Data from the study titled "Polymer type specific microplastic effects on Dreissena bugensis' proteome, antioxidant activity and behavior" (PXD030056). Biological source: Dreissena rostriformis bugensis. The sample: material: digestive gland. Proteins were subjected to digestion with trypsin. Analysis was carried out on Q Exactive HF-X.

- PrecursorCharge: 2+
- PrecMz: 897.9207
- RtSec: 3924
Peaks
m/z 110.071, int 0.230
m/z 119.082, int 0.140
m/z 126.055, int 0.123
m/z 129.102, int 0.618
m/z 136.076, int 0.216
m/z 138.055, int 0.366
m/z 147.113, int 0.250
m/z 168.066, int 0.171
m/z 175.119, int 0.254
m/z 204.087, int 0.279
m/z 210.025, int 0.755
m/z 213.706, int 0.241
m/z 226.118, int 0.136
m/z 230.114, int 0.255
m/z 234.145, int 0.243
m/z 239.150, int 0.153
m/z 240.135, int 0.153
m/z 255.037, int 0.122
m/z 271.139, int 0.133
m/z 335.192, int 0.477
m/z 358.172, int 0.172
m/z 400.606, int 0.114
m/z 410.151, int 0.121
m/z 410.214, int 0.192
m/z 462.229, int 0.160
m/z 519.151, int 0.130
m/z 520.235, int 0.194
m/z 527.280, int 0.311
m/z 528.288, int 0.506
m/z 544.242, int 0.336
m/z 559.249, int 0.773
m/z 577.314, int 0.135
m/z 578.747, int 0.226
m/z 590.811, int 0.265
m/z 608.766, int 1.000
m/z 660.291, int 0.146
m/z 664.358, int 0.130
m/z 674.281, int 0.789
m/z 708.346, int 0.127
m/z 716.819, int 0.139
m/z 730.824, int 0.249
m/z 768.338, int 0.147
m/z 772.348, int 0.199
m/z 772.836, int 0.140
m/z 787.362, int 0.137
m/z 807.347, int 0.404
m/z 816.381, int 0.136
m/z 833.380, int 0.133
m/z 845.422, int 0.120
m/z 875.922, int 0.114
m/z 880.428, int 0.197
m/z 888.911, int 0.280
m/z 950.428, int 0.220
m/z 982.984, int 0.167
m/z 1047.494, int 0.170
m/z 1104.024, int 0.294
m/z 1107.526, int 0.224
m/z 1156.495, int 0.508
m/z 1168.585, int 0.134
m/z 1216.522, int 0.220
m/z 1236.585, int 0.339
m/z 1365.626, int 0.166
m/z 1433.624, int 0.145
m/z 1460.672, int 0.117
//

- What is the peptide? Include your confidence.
  TREGN(deam)DLYHEMITSK, 0.98

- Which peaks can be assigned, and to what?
  110.071 immonium H
129.102 y1-18
136.076 immonium Y
147.113 y1
234.145 y2
335.192 y3
544.242 b9^2+
559.249 b5
608.766 b10^2+
674.281 b6
708.346 y6
730.824 b12^2+
772.348 b13-18^2+
772.836 b13-17^2+
787.362 b7
845.422 y7
888.911 precursor-18^2+
950.428 b8
1216.522 b10
1236.585 y10
1460.672 b12

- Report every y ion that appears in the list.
  y1, y2, y3, y6, y7 and y10.

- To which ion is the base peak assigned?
  m/z 608.766 represents b10^2+, namely the first 10 residues (TREGNDLYHE), charge 2+.

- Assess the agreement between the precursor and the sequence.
  Against the calculated m/z of 897.9200, the error is +0.8 ppm.

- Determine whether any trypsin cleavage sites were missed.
  The sequence shows 1: after R2.